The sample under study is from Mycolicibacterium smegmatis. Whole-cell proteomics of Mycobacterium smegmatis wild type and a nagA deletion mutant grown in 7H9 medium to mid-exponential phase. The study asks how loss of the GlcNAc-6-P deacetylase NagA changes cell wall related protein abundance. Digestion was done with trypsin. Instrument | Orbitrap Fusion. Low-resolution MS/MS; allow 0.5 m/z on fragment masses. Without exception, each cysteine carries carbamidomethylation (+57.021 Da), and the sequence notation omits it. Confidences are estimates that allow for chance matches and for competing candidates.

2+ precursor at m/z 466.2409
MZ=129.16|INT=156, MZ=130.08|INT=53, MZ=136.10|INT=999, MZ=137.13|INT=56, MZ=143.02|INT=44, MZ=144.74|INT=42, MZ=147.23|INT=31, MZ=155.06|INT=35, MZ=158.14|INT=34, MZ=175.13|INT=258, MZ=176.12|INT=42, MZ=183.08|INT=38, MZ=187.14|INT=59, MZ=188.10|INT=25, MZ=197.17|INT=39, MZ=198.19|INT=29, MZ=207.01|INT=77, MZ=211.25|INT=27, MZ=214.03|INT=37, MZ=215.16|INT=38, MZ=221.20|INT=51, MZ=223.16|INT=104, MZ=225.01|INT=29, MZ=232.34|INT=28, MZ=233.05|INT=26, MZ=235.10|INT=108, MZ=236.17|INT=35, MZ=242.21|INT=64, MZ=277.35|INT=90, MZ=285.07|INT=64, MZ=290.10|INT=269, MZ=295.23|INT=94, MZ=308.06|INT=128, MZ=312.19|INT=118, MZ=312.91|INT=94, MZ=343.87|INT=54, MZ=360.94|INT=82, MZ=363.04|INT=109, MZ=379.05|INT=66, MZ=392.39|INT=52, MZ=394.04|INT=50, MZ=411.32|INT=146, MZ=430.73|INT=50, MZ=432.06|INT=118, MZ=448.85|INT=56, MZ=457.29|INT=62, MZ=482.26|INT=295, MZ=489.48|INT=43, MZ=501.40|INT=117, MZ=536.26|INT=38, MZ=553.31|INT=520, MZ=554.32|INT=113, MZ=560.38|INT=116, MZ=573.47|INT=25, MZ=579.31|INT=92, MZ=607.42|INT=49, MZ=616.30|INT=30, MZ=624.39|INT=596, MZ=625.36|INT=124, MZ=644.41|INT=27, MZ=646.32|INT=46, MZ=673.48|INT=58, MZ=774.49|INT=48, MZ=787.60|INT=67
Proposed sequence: GSYAAAVHR (firm)
Modified residues: none
Elemental formula: C40H62N14O12
Monoisotopic mass: 930.4672 Da
Explained intensity: 60%
Cleavages seen: 6 of 8
From protein: Transferase (MSMEI_2967, I7G8A2)
Residues: 134-142
Species: Mycolicibacterium smegmatis
Measured neutral mass: 930.467 Da
Assigned peaks:
- 136.10: immonium Y
- 158.14: y1-NH3+
- 175.13: y1+
- 277.35: y5++
- 290.10: b3-H2O+
- 295.23: y2-NH3+
- 308.06: b3+
- 312.19: y2+
- 312.91: y6++
- 411.32: y3+
- 457.29: precursor-H2O++
- 482.26: y4+
- 536.26: y5-NH3+
- 553.31: y5+
- 554.32: y5+ iso1
- 607.42: y6-NH3+
- 624.39: y6+
- 625.36: y6+ iso1